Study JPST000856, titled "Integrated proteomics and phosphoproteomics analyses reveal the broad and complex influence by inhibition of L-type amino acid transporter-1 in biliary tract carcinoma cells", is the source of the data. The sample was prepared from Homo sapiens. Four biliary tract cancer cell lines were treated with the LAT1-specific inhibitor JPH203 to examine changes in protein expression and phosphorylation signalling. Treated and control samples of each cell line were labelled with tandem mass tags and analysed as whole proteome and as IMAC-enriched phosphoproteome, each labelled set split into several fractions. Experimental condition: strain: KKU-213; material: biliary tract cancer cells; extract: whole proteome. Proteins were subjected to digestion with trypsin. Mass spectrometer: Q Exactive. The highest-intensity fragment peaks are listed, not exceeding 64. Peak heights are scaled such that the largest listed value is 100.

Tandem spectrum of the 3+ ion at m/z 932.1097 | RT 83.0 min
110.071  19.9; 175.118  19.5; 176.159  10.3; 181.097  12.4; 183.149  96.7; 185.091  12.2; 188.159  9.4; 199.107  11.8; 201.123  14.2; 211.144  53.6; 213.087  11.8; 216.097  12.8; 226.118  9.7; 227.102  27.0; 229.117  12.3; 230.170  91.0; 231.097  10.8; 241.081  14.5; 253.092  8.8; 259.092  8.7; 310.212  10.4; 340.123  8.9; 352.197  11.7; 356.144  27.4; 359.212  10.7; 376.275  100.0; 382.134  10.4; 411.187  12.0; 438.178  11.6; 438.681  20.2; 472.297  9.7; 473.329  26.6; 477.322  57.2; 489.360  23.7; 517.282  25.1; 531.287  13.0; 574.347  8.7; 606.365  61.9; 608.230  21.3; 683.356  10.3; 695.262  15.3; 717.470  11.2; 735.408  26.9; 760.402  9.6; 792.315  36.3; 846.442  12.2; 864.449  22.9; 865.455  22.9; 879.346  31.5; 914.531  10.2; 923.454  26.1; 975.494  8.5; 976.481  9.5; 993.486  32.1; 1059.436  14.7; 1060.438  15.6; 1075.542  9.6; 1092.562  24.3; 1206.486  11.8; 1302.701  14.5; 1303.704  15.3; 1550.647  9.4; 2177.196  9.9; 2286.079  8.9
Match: [Acetyl]-AAPEEHDSPTEASQPIVEEEETK[TMT6plex]
Est. probability: 0.99
Modified residues: acetylation on the N-terminus and a TMT 6/10/11-plex tag on K23; Formula: C115[13C]4H185N28[15N]O48; Theoretical neutral mass: 2793.3031 Da; Precursor mass error: +1.5 ppm; Share of listed intensity explained: 54%; Protein's organism: Homo sapiens; Observed mass: 2793.307 Da; Order taken from the database: A1-A2, P3-E4, E5-D7, P9-E11, A12-Q14, P15-I16
Explained peaks: 376.28 is y1+; 477.32 is y2+; 606.37 is y3+; 735.41 is y4+; 864.45 is y5+; 993.49 is y6+; 1092.56 is y7+; 1302.70 is y9+; 185.09 is b2+; 411.19 is b4+; 792.32 is b7+; 879.35 is b8+; 1206.49 is b11+; 846.44 is y5-H2O+; 1075.54 is y7-NH3+; 1059.44 is b10-H2O+; 310.21 is PIV internal; 340.12 is HDS internal; 356.14 is PEE internal; 382.13 is EHD internal; 608.23 is PEEHD internal; 695.26 is PEEHDS internal; 110.07 is imm. H; 230.17 is intact tag; 865.46 is y5+ 13C; 1060.44 is b10-H2O+ 13C; 1303.70 is y9+ 13C